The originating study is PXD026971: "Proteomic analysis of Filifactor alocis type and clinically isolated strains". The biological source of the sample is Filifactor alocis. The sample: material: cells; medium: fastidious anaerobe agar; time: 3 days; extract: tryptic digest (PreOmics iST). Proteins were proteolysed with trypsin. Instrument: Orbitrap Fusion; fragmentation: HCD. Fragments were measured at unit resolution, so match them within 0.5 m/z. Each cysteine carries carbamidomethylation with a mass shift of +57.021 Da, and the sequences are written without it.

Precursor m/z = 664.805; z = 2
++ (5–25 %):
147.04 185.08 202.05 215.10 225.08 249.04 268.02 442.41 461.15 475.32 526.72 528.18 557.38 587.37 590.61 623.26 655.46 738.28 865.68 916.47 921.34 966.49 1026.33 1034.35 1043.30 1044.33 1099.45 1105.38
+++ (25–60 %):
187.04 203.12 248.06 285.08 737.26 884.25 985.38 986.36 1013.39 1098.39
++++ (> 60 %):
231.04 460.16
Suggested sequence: TEITM[+15.9949]NYPDTK
Chance of being right: 99%
Calculated mass: 1327.5966 Da
Intensity explained: 48%
Cleavages seen: 9 of 10
Protein's organism: Filifactor alocis
Neutral mass: 1327.595 Da
Order not fixed by the main ion series: T1-E2
Explained peaks: 147.04 -> y1 +K, 248.06 -> y2 +T, 460.16 -> y4 +PD, 623.26 -> y5 +Y, 737.26 -> y6 +N, 884.25 -> y7 +M[+15.9949], 985.38 -> y8 +T, 1098.39 -> y9 +I, 231.04 -> b2 +TE, 966.49 -> b8, 203.12 -> a2, 461.15 -> y4 13C, 986.36 -> y8 13C, 1099.45 -> y9 13C